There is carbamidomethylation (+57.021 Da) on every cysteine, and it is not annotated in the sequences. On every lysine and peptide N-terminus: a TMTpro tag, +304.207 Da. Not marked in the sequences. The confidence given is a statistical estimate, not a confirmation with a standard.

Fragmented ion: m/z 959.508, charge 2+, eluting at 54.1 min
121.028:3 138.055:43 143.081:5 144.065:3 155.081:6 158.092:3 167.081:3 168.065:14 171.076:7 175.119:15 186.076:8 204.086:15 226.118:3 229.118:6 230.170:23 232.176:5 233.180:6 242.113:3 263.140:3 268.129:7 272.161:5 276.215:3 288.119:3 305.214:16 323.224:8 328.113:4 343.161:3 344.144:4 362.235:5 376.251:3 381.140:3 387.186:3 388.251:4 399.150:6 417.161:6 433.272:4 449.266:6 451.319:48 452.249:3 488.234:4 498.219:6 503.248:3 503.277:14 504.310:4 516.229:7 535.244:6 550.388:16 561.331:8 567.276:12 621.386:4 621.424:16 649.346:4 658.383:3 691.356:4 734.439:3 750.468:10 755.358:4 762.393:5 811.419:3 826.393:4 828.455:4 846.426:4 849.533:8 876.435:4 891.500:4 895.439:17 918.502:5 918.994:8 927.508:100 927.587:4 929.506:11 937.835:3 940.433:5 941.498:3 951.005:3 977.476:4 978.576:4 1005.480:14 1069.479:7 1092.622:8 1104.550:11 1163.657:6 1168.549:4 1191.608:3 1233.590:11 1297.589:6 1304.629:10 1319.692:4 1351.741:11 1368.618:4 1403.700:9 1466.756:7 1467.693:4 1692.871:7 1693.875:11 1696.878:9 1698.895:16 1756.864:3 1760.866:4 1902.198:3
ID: M(ox)DSTANEVEAVK
Assignment confidence: 99%
Molecular formula: C68[13C]14H138N16[15N]4O29S | Bonds covered: 10 of 11 | Source protein: Protein disulfide-isomerase (P4HB, P07237) | Residues: 425-436 | Neutral mass: 1917.001 Da | Stretches of unproven order: S3-T4
Explained peaks:
  305.214 tag ion
  343.161 internal NEV
  451.319 y1
  452.249 b1
  503.277 b2-CH4SO
  550.388 y2
  567.276 b2
  621.424 y3
  691.356 b4-CH4SO
  750.468 y4
  755.358 b4
  762.393 b5-CH4SO
  826.393 b5
  849.533 y5
  876.435 b6-CH4SO
  927.508 precursor-CH4SO²⁺
  940.433 b6
  978.576 y6
  1005.480 b7-CH4SO
  1069.479 b7
  1092.622 y7
  1104.550 b8-CH4SO
  1163.657 y8
  1168.549 b8
  1233.590 b9-CH4SO
  1297.589 b9
  1304.629 b10-CH4SO
  1351.741 y10
  1368.618 b10
  1403.700 b11-CH4SO
  1466.756 y11
  1467.693 b11

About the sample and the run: Taxonomy: Homo sapiens. The digest was prepared with trypsin. MS2 spectra: HCD, acquired on Orbitrap Exploris 480.